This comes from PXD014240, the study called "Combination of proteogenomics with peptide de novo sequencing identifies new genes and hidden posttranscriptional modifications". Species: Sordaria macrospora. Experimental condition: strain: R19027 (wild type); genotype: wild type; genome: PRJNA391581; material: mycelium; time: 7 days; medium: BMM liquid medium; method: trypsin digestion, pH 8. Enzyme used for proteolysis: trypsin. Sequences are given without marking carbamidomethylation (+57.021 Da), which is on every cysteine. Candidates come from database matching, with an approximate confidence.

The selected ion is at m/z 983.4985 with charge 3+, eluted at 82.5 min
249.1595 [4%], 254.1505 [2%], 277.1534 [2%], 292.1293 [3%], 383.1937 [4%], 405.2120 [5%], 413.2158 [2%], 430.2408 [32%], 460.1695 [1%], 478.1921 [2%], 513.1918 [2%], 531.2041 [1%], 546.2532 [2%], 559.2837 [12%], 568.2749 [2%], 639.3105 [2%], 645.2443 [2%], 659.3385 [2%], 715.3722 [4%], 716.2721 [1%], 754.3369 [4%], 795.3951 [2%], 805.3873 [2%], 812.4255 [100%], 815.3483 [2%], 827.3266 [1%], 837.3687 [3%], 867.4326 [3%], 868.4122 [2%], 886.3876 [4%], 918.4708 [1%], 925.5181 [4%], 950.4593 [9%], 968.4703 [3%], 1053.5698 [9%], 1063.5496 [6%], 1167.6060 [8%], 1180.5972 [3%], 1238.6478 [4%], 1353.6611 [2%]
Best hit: IYQYADLTIVAASGEDANAGLPGVEPGTR (prob. 0.90)
Modifications: none
Formula: C129H202N34O45
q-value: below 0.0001
Protein match: Heterokaryon incompatibility domain-containing protein (SMACR_08124, A0A8S8ZIJ3)
Taxon: Sordaria macrospora
Precursor neutral mass: 2947.474 Da
What each peak is: {"430.2408": "y4", "559.2837": "y5", "715.3722": "y7", "812.4255": "y8", "925.5181": "y9", "1053.5698": "y11", "1167.6060": "y12", "1238.6478": "y13", "1353.6611": "y14", "277.1534": "b2", "405.2120": "b3", "568.2749": "b4", "639.3105": "b5", "754.3369": "b6", "867.4326": "b7", "968.4703": "b8", "413.2158": "y4-NH3", "795.3951": "y8-NH3", "805.3873": "y17-NH3²⁺", "950.4593": "b8-H2O", "1063.5496": "b9-H2O", "249.1595": "a2", "254.1505": "int. PGV", "292.1293": "int. YQ", "383.1937": "int. PGVE", "478.1921": "int. QYAD"}